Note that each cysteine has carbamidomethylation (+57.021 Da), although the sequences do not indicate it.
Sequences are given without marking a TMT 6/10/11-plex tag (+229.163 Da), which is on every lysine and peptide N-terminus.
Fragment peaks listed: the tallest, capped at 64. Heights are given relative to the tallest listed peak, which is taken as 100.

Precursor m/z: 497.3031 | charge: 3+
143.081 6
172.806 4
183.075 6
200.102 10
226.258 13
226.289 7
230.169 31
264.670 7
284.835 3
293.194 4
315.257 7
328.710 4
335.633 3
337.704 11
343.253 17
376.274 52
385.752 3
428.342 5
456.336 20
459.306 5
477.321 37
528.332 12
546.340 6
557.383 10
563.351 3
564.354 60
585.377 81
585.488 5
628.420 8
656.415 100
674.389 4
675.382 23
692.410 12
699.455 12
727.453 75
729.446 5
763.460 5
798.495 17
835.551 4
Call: LLEAAAQSTK - confident
Modifications: only the fixed ones
Mass error: -2.9 ppm
Matched intensity: 87%
Protein: Plectin (PLEC, Q15149)
Neutral mass: 1488.887 Da
Peaks accounted for:
143.081 → int. AA
200.102 → int. AQ
230.169 → whole tag
315.257 → a1+
337.704 → y4-H2O++
343.253 → b1+
376.274 → y1+
428.342 → a2+
456.336 → b2+
459.306 → y2-H2O+
477.321 → y2+
546.340 → y3-H2O+
557.383 → a3+
564.354 → y3+
585.377 → b3+
628.420 → a4+
656.415 → b4+
675.382 → y4-NH3+
692.410 → y4+
699.455 → a5+
727.453 → b5+
798.495 → b6+

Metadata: The sample under study is from Homo sapiens. The sample: strain: SaOS-2; material: osteosarcoma cells; tmt mix: MST4 overexpression and empty vector control, three replicates each. enzyme=trypsin. How were the spectra acquired? On Orbitrap Fusion, using HCD.